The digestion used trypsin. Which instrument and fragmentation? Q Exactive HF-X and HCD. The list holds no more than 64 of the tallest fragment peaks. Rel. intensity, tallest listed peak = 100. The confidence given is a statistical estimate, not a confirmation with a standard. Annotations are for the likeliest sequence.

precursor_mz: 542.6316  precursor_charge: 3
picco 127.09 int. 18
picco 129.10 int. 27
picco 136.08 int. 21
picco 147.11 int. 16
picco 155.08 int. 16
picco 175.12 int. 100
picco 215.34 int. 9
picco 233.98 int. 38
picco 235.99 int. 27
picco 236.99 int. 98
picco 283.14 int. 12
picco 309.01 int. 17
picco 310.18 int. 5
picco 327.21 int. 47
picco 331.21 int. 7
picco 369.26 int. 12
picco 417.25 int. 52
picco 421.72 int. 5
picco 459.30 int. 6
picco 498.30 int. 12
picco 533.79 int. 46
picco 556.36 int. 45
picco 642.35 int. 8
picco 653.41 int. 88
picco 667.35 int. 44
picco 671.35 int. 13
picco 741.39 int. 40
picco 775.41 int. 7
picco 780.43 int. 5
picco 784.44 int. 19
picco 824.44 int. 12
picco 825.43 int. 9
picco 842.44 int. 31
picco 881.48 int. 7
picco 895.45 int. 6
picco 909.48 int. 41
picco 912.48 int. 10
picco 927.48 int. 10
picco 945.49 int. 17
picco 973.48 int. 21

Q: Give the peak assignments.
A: 127.09 b2-NH3++; 175.12 y1; 327.21 y6++; 331.21 y3; 369.26 b3; 421.72 b7++; 459.30 y4; 498.30 b4; 556.36 y5; 653.41 y6; 741.39 b6; 842.44 b7; 945.49 a8; 973.48 b8

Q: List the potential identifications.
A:
1. RIVEQDTMPPKGVR	99%

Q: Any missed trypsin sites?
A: Yes, 2; the enzyme did not cut after R1 and K11.

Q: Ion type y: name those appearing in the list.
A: y1, y3, y4, y5 and y6.

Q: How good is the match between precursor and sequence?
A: The mass error is +0.7 ppm, as the calculated m/z is 542.6312.

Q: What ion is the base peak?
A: That's y1 at m/z 175.12, in other words the last residue (R), charge 1+.